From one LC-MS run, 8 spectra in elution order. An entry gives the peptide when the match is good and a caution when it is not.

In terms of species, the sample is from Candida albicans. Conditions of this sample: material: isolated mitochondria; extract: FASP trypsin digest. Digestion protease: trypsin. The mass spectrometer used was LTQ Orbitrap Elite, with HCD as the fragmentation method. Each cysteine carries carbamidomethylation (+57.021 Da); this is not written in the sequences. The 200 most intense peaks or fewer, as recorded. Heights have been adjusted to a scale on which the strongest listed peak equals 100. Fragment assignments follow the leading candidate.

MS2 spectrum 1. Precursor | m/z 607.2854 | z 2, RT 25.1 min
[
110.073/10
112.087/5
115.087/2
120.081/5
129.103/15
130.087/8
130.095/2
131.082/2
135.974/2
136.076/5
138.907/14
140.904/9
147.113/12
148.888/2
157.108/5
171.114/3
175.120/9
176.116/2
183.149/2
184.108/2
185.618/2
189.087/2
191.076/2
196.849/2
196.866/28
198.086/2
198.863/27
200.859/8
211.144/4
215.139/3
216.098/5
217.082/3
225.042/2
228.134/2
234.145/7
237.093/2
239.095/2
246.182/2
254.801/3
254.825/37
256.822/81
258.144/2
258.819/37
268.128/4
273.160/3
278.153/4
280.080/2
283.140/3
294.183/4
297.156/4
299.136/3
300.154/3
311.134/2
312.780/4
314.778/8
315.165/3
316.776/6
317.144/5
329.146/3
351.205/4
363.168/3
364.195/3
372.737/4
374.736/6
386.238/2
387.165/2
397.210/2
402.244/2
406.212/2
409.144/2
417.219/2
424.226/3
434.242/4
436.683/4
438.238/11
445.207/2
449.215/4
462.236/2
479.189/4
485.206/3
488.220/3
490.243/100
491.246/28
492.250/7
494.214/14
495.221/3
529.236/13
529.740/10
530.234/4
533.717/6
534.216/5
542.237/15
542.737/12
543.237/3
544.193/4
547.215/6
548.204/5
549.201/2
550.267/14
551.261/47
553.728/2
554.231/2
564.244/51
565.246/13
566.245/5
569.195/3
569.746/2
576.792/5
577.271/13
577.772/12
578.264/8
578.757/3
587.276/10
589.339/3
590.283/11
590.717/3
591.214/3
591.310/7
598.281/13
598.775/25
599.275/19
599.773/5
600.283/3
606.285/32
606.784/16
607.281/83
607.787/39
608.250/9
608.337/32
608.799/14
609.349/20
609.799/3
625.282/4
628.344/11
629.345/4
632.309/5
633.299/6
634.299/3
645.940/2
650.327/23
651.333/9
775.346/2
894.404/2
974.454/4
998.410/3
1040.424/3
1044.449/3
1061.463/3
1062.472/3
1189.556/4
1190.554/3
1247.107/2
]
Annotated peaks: 564.244 b4, 598.775 prec-17^2, 650.327 y5, 599.275 prec-17^2 13C, 598.281 prec-18^2, 529.236 y8^2, 565.246 b4 13C, 529.740 y8^2 13C, 175.120 y1, 651.333 y5 13C, 547.215 b4-17, 633.299 y5-17, 157.108 y1-18, 599.773 prec-17^2 13C2, 112.087 immonium R-17, 136.076 immonium Y, 566.245 b4 13C2, 449.215 b3, 634.299 y5-17 13C, 402.244 y3, 894.404 y7
Top candidate: RYEDPEVQR and a sodium ion in place of a proton (+21.982 Da), position not fixed by the fragments 90%
Protein: Heat shock protein SSC1, mitochondrial (SSC1, P83784) | Position in protein: 105-113

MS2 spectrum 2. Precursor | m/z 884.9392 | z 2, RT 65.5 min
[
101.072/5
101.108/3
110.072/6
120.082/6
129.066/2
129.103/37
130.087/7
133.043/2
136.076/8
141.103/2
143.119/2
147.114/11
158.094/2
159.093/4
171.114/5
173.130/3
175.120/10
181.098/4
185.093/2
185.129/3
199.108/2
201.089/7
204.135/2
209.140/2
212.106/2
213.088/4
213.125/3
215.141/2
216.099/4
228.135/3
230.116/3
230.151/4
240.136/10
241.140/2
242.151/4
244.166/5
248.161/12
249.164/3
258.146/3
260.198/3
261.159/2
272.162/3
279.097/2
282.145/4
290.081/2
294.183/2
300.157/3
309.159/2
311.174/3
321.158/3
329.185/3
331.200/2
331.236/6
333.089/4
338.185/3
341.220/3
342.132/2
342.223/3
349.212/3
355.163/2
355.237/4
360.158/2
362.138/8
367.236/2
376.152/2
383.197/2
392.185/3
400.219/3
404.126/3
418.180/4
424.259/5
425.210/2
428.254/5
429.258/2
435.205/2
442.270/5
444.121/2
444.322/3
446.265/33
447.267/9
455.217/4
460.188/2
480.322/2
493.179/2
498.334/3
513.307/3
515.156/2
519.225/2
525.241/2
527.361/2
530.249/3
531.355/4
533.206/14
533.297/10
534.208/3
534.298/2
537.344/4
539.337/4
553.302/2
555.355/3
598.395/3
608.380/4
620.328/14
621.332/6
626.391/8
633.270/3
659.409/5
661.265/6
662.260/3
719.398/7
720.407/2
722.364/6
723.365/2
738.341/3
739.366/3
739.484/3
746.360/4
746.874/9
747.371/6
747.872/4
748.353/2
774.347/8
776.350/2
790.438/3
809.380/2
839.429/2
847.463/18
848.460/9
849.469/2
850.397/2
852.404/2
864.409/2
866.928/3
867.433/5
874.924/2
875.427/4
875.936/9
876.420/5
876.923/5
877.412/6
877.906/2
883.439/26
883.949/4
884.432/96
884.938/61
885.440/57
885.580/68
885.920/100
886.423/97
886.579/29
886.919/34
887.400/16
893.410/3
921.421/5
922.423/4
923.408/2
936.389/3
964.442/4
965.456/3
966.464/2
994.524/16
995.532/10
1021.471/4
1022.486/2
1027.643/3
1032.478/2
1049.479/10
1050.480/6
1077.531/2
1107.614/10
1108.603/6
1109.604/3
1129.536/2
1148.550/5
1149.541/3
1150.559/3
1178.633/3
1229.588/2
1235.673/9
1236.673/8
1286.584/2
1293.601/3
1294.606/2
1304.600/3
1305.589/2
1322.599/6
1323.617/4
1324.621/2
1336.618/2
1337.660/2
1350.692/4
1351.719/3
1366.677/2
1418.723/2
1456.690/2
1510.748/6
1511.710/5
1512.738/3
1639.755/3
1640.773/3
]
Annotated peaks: 129.103 y1-18, 446.265 y4, 847.463 y9, 994.524 y10, 620.328 y6, 533.206 b4, 248.161 y2, 147.114 y1, 240.136 b2-18, 533.297 y5, 1049.479 b10, 1107.614 y11, 995.532 y10 13C, 875.936 prec-17^2, 1235.673 y13, 848.460 y9 13C, 746.874 y15-18^2, 447.267 y4 13C, 1236.673 y13 13C, 774.347 b7, 130.087 y1-17, 719.398 y7, 1510.748 y15, 747.371 y15-18^2 13C, 621.332 y6 13C, 1050.480 b10 13C, 661.265 b6, 120.082 immonium F, 1322.599 b13, 921.421 b8, 101.072 internal-GA-28, 171.114 internal-AV, 428.254 y4-18, 1148.550 b11, 418.180 b3, 747.872 y15-18^2 13C2, 1350.692 y14, 242.151 internal-GAL, 230.151 a2, 282.145 internal-PTT-18, 181.098 internal-PT-18, 746.360 a7, 922.423 b8 13C, 875.427 prec-18^2, 333.089 internal-CDG, 249.164 y2 13C, 1639.755 y16, 790.438 y8, 101.108 a1, 258.146 b2, 228.135 internal-GAV, 300.157 internal-PTT, 349.212 y3, 633.270 a6, 185.129 internal-AL, 534.208 b4 13C, 1178.633 y12, 404.126 internal-CDGA, 1304.600 b13-18, 290.081 internal-EC, 185.093 internal-SP, 331.200 y3-18, 849.469 y9 13C2, 534.298 y5 13C, 133.043 immonium C(cam), 143.119 internal-AV-28, 241.140 b2-18 13C, 199.108 internal-PT, 525.241 b10^2, 720.407 y7 13C, 129.066 internal-GA, 429.258 y4-18 13C
Top candidate: KECDGALFGAVSSPTTK as its M+1 isotope 99%
Monoisotopic mass: 1766.8509 Da | Bonds covered: 16 of 16 | Protein: homoisocitrate dehydrogenase (LYS12, Q5A9D9) | Position in protein: 84-100

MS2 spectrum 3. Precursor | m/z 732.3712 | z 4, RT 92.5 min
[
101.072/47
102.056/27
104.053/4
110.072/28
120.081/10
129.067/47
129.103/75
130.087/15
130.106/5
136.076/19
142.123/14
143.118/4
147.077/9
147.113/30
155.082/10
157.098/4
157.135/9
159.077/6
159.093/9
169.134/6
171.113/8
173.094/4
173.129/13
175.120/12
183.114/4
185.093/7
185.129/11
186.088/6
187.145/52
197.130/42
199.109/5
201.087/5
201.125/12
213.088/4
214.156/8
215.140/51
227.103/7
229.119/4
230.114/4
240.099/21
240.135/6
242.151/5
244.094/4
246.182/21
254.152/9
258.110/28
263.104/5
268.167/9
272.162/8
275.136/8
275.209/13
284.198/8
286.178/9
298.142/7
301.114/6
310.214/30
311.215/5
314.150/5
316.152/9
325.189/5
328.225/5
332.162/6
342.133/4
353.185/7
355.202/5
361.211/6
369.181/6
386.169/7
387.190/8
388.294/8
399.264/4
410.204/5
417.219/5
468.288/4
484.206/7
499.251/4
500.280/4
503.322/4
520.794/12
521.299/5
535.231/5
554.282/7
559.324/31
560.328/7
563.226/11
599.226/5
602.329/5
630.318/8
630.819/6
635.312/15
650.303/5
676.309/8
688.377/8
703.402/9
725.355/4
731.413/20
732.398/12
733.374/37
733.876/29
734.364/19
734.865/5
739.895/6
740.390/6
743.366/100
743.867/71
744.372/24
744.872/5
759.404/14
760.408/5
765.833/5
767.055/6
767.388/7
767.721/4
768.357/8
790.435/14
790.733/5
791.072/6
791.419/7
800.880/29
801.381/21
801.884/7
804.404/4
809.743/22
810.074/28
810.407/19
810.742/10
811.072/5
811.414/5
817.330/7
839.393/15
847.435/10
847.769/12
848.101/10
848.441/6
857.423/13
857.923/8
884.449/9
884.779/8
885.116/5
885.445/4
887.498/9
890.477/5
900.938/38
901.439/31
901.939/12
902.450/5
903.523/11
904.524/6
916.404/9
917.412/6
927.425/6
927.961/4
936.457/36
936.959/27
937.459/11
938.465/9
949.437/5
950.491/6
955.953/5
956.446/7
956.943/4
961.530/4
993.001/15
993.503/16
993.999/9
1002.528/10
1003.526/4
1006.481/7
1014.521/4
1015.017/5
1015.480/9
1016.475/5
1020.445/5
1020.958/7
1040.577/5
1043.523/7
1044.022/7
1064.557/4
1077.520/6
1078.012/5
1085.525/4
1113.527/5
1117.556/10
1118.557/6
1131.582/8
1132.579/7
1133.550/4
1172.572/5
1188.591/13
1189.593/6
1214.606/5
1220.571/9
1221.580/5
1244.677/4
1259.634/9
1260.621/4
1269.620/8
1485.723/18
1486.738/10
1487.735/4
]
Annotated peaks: 129.103 y1-18, 129.067 b2, 101.072 a2, 147.113 y1, 258.110 b3, 810.074 y21^3 13C, 110.072 immonium H, 102.056 immonium E, 809.743 y21^3, 240.099 b3-18, 136.076 immonium Y, 810.407 y21^3 13C2, 130.087 y1-17, 275.209 y2, 847.769 y22^3 13C, 847.435 y22^3, 810.742 y21^3 13C3, 848.101 y22^3 13C2, 703.402 y6, 159.093 immonium W, 388.294 y3, 1131.582 y9, 387.190 internal-EKE, 767.388 y19^3 13C, 386.169 b4, 1132.579 y9 13C, 186.088 internal-GAG, 848.441 y22^3 13C3, 739.895 y12^2, 740.390 y12^2 13C, 791.072 y20^3 13C, 369.181 internal-EKE-18, 301.114 internal-GAGD, 767.055 y19^3, 242.151 internal-LGA, 790.733 y20^3, 130.106 y1-18 13C, 1015.017 y16^2 13C, 230.114 a3, 244.094 internal-AGD, 767.721 y19^3 13C2, 1244.677 y10, 499.251 b5, 503.322 y4, 1014.521 y16^2
Top candidate: GAEQLGAGDVEKEYPHLNQWAEDIKK as its M+1 isotope 90%
Monoisotopic mass: 2924.4305 Da | Bonds covered: 15 of 25

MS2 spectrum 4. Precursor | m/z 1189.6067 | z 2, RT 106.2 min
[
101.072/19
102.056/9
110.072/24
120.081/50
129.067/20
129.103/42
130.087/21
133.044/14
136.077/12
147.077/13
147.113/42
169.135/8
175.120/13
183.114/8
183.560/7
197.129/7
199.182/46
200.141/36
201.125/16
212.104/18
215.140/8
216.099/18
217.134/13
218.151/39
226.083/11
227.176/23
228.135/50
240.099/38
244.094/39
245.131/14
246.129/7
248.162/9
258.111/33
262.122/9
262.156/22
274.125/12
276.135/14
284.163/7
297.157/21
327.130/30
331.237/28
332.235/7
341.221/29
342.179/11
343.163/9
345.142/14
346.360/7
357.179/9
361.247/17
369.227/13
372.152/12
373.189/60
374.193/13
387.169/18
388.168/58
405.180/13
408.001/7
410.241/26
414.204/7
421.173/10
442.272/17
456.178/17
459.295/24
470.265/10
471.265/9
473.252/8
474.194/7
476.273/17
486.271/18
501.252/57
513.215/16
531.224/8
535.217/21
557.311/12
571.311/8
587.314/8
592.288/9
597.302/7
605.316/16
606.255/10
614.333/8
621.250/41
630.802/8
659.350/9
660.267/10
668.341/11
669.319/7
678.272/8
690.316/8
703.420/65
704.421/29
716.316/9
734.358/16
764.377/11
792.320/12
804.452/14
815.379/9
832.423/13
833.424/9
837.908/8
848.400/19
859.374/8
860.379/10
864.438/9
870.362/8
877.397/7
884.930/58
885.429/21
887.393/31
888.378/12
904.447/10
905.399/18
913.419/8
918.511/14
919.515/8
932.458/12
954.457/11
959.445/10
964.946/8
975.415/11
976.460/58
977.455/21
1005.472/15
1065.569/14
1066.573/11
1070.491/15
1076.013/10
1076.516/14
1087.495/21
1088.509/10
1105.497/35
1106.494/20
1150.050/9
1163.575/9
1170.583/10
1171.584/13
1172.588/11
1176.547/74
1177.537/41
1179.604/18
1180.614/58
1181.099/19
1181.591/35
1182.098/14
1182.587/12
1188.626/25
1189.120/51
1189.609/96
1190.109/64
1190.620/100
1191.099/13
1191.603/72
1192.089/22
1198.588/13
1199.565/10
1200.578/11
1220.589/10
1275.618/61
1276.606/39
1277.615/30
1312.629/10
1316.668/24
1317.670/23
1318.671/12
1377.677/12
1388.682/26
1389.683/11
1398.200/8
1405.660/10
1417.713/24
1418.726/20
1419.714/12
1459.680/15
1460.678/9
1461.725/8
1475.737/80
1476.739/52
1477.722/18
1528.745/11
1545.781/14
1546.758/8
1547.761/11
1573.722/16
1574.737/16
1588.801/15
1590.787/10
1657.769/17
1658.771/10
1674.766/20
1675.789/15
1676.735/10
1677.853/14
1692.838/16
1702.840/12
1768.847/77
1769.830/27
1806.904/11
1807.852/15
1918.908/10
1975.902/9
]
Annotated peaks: 703.420 y6, 373.189 internal-PFQ, 1180.614 y10 13C, 120.081 immonium F, 199.182 a2, 129.103 y1-18, 147.113 y1, 218.151 y2, 200.141 y2-18, 327.130 internal-NET-18, 341.221 b3, 704.421 y6 13C, 331.237 y3, 1316.668 y11, 110.072 immonium H, 459.295 y4, 1417.713 y12, 227.176 b2, 1317.670 y11 13C, 130.087 y1-17, 1418.726 y12 13C, 1674.766 b14, 101.072 immonium Q, 486.271 internal-PFQL, 1179.604 y10, 1657.769 b14-17, 442.272 y4-17, 201.125 y2-17, 1574.737 b13 13C, 1573.722 b13, 1692.838 y14, 1459.680 b12, 1545.781 y13, 1076.516 y18^2 13C, 918.511 y8, 804.452 y7, 345.142 internal-NET, 1065.569 y9, 832.423 b7, 374.193 internal-PFQ 13C, 1198.588 b10, 557.311 internal-PFQLA, 1318.671 y11 13C2, 1528.745 y13-17, 1806.904 y15, 954.457 y16^2, 764.377 y13-18^2, 1066.573 y9 13C, 1918.908 b16, 1312.629 b11, 1076.013 y18^2, 470.265 b4, 1658.771 b14-17 13C, 833.424 b7 13C, 1460.678 b12 13C, 815.379 b7-17, 357.179 internal-INE, 102.056 immonium E, 919.515 y8 13C, 571.311 b5, 837.908 b14^2
Top candidate: LINETNFQTHNFNTPFQLAK as its M+1 isotope 99%
Monoisotopic mass: 2376.1862 Da | Bonds covered: 17 of 19 | Protein: Protein phosphatase (PTC7, A0A1D8PL06) | Position in protein: 213-232

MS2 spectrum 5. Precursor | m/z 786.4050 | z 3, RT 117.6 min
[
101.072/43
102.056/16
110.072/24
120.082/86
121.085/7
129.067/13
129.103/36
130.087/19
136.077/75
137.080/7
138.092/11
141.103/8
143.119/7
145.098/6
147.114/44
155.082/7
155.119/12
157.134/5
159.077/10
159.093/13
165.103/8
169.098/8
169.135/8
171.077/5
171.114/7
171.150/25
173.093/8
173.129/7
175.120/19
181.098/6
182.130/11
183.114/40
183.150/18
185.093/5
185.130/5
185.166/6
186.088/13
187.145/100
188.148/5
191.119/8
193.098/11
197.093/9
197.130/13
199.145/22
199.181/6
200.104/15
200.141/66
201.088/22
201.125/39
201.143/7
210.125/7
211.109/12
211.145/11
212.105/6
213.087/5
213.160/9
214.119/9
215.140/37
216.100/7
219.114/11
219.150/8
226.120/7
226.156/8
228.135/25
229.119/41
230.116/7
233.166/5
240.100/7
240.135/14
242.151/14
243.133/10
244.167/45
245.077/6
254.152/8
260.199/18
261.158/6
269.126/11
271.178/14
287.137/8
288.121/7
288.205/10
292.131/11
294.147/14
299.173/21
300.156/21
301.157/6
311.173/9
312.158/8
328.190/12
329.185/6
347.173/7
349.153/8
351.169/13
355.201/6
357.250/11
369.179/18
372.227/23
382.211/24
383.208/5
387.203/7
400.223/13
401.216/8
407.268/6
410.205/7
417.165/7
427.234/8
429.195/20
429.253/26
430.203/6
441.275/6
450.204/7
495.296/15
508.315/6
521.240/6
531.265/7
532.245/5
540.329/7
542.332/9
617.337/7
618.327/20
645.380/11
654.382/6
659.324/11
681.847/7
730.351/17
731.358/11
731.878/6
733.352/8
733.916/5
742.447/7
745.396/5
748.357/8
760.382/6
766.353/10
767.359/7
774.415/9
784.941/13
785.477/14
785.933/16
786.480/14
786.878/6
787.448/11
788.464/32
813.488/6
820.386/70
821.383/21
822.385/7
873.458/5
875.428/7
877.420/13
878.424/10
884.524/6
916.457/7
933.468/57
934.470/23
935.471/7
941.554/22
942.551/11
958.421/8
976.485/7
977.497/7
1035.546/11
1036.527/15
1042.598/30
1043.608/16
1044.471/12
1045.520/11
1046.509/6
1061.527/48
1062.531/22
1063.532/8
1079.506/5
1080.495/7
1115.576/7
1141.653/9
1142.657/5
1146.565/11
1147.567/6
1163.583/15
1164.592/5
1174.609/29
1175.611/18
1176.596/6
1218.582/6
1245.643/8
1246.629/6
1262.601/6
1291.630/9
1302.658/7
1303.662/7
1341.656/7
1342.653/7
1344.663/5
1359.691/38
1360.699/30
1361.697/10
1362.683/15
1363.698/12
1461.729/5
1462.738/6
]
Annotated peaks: 120.082 immonium F, 136.077 immonium Y, 200.141 a2, 147.114 y1, 101.072 a1, 129.103 y1-18, 228.135 b2, 110.072 immonium H, 299.173 internal-VAQ, 130.087 y1-17, 369.179 b4-17, 260.199 y2, 730.351 b7-18, 102.056 immonium E, 1163.583 y9, 1362.683 y11, 877.420 b8-18, 211.109 b2-17, 731.358 b7-18 13C, 1146.565 y9-17, 645.380 y5, 659.324 b6-18, 1035.546 y8, 878.424 b8-18 13C, 1291.630 y10, 774.415 y6, 311.173 b3-18, 312.158 b3-17, 349.153 internal-GYQ, 427.234 internal-VAQQ, 748.357 b7, 201.143 a2 13C, 121.085 immonium F 13C, 681.847 y11^2, 347.173 internal-QAF, 210.125 b2-18, 976.485 b9-18, 977.497 b9-18 13C, 137.080 immonium Y 13C, 531.265 b5-18, 329.185 b3, 1147.567 y9-17 13C, 1462.738 y12 13C, 407.268 y3, 508.315 y4, 532.245 b5-17, 1164.592 y9 13C, 1461.729 y12, 1344.663 y11-18
Top candidate: QVTGYQAFVAQQNFEHTFLK as its M+1 isotope 99%
Monoisotopic mass: 2355.1648 Da | Bonds covered: 14 of 19 | Protein: dynamin GTPase (MGM1, Q5AFB7) | Position in protein: 442-461

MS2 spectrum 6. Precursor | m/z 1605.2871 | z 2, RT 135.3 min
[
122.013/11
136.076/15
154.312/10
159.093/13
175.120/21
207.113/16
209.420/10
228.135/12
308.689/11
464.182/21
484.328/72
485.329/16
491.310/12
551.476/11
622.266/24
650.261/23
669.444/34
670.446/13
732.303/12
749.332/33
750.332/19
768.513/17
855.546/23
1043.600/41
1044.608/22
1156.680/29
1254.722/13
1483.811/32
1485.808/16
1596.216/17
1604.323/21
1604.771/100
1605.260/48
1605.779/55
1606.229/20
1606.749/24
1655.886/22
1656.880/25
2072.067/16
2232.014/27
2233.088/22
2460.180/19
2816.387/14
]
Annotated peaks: 484.328 y4, 1043.600 y10, 669.444 y6, 749.332 b6, 1156.680 y11, 1656.880 y16 13C, 622.266 a5, 855.546 y8, 650.261 b5, 1044.608 y10 13C, 1655.886 y16, 464.182 b4, 175.120 y1, 750.332 b6 13C, 768.513 y7, 207.113 a2, 485.329 y4 13C, 2072.067 y19, 136.076 immonium Y, 159.093 immonium W, 670.446 y6 13C, 228.135 internal-VQ, 732.303 b6-17
Top candidate: AYNDWVVQCTWEGDNNVLGMSVGKPIVR as its M+2 isotope 55% / AYNDWVVQCTWEGDN(deam)NVLGMSVGKPIVR as its M+1 isotope 20% / AYNDWVVQCTWEGDNN(deam)VLGMSVGKPIVR as its M+1 isotope 10%
The extra dalton could be deamidation or an isotope peak.
Protein: Acyl-coenzyme A oxidase (POX1-3, Q5AJD9) | Position in protein: 445-472

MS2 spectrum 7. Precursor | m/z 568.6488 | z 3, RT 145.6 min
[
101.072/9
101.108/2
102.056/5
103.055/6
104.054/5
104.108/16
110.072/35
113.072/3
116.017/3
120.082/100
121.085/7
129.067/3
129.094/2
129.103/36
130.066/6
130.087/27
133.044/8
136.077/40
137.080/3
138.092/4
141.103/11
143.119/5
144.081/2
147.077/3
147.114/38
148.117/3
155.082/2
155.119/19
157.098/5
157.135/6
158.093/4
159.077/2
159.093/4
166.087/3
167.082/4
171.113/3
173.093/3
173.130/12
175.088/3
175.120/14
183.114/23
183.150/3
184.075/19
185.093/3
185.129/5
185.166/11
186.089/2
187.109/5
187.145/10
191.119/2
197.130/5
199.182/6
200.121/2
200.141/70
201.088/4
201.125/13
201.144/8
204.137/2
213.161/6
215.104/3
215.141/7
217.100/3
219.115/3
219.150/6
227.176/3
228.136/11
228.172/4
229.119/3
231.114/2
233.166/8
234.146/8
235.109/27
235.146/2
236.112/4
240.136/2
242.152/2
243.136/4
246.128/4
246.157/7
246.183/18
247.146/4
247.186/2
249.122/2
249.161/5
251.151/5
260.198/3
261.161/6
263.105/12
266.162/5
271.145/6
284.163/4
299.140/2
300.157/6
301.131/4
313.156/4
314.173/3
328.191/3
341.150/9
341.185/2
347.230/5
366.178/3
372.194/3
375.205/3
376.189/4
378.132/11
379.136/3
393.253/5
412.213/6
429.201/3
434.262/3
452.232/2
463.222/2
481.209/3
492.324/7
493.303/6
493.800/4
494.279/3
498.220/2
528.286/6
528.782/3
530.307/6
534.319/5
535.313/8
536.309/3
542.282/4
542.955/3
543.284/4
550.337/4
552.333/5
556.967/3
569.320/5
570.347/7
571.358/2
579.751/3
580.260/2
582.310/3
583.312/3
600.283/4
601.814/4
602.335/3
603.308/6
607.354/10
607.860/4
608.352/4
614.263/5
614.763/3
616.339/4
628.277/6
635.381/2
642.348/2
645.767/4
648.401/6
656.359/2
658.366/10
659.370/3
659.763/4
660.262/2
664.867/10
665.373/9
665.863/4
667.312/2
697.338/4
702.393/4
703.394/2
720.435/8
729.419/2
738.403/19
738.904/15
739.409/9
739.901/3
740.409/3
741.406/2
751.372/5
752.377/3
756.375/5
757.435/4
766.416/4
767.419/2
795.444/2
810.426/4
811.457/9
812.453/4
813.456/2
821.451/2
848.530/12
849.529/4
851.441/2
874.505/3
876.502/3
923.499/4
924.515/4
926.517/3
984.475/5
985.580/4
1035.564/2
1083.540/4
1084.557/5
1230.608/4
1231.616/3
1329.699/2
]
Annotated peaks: 120.082 immonium F, 200.141 a2, 147.114 y1, 129.103 y1-18, 110.072 immonium H, 130.087 y1-17, 738.403 y12^2, 246.183 y2, 738.904 y12^2 13C, 848.530 y7, 228.136 b2, 378.132 internal-FDD, 664.867 y11^2, 607.354 y5, 665.373 y11^2 13C, 739.409 y12^2 13C2, 720.435 y6, 201.144 a2 13C, 492.324 y4, 121.085 immonium F 13C, 493.303 y8^2, 393.253 y3, 197.130 y3^2, 985.580 y8, 376.189 internal-LFD, 608.352 y5 13C, 849.529 y7 13C, 228.172 y2-18, 493.800 y8^2 13C, 328.191 internal-LDV, 375.205 b3, 366.178 internal-DLH, 148.117 y1 13C, 379.136 internal-FDD 13C, 494.279 internal-DLHK, 481.209 internal-DDLH, 656.359 y11-17^2, 247.186 y2 13C, 101.108 immonium K
Top candidate: NLFDDLHKLDVFVK as its M+1 isotope 99%
Monoisotopic mass: 1701.9090 Da | Bonds covered: 10 of 13 | Protein: Dolichyl-diphosphooligosaccharide--protein glycosyltransferase subunit 1 (OST1, A0A1D8PK87) | Position in protein: 421-434

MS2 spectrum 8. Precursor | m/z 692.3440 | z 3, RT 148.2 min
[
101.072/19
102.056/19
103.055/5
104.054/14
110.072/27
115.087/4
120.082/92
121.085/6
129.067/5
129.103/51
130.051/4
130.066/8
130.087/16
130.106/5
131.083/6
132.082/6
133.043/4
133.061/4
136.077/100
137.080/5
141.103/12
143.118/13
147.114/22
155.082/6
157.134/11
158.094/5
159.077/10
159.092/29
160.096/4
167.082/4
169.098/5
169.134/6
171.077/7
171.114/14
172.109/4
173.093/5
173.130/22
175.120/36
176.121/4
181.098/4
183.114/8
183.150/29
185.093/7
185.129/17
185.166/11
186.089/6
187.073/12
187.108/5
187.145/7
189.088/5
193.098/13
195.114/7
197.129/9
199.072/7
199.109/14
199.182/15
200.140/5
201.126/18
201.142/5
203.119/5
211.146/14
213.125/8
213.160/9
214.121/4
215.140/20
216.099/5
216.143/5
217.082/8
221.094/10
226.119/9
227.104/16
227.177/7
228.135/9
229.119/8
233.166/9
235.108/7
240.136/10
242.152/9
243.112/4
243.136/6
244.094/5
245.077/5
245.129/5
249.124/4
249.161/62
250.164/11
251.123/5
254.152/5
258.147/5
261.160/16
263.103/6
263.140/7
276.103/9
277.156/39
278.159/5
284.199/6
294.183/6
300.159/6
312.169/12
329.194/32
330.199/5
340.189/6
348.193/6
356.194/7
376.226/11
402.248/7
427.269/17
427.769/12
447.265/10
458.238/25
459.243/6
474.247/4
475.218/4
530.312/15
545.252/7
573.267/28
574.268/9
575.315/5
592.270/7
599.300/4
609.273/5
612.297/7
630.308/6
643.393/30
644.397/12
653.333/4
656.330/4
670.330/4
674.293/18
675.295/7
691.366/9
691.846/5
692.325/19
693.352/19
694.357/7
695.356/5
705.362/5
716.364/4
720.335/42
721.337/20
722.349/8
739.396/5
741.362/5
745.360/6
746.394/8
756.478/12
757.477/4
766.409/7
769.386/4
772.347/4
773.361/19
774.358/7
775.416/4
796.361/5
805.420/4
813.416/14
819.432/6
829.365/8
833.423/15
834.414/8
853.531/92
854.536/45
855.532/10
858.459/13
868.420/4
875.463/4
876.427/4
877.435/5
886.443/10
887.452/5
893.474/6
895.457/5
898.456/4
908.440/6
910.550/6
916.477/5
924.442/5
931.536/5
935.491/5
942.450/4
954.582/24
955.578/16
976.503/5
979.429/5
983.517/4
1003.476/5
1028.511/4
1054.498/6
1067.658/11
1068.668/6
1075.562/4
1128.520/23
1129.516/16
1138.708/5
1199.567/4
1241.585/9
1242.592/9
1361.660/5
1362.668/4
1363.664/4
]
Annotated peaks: 136.077 immonium Y, 120.082 immonium F, 720.335 y6, 175.120 y1, 329.194 y3, 159.092 immonium W, 573.267 y5, 110.072 immonium H, 458.238 y4, 1128.520 b10, 721.337 y6 13C, 102.056 immonium E, 1129.516 b10 13C, 833.423 y7, 193.098 a2, 312.169 y3-17, 221.094 b2, 1242.592 b11 13C, 574.268 y5 13C, 1241.585 b11, 829.365 b7, 612.297 b11-18^2, 459.243 y4 13C, 121.085 immonium F 13C, 300.159 internal-LGE, 158.094 y1-17, 137.080 immonium Y 13C, 330.199 y3 13C, 924.442 b8-18, 942.450 b8, 160.096 immonium W 13C, 1075.562 y9
Top candidate: GYIWGHDLGELLFDEPGR as its M+1 isotope 99%
Monoisotopic mass: 2072.9956 Da | Bonds covered: 11 of 17 | Protein: Protein N-terminal and lysine N-methyltransferase EFM7 (EFM7, Q5A013) | Position in protein: 140-157